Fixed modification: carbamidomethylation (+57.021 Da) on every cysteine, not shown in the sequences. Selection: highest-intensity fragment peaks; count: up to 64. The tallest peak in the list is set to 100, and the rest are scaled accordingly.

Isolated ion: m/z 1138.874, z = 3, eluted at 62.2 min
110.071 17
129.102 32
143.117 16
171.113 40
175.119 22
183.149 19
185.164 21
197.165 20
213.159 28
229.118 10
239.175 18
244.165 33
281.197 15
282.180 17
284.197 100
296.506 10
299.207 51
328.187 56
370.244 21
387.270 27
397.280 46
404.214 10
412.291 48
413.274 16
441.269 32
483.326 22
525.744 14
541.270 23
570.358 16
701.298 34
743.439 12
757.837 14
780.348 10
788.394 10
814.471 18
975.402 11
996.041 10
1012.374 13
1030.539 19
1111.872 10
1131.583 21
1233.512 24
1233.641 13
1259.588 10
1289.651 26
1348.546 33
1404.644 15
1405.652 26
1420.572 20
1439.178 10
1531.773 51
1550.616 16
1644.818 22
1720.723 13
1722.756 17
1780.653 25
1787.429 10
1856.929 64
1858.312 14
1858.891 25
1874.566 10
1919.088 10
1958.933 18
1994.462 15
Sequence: KAVLASMDNENM(+15.99)HTPDIGGQGTTSEAIQDVIR, probability 0.55; else KAVLASM(+15.99)DNENMHTPDIGGQGTTSEAIQDVIR, probability 0.35
The site of the modification is ambiguous.
Protein match: Isocitrate dehydrogenase [NAD] subunit gamma, mitochondrial (IDH3G, P51553)
Protein positions: 350-381
Species: Homo sapiens
Labelled peaks (top candidate):
ion	m/z
y1 +R	175.119
y3 +VI	387.270
y6 +IQD	743.439
y7 +A	814.471
y9 +SE	1030.539
y10 +T	1131.583
y12 +GT	1289.651
y15 +GGQ	1531.773
y18 +PDI	1856.929
b3 +KAV	299.207
b4 +L	412.291
b5 +A	483.326
b6 +S	570.358
y3-NH3	370.244
b3-H2O	281.197
b3-NH3	282.180
internal-AVL	284.197
internal-DVI	328.187
imm. H	110.071

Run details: Sampled organism(s): Homo sapiens. Sample conditions: clinical group: histologically normal; time: adult; material: testis; extract: basic reversed-phase peptide fractionation; method: basic reversed-phase fractionation, LTQ Orbitrap Elite; fraction: 08. Digestion protease: trypsin. Fragmentation: HCD.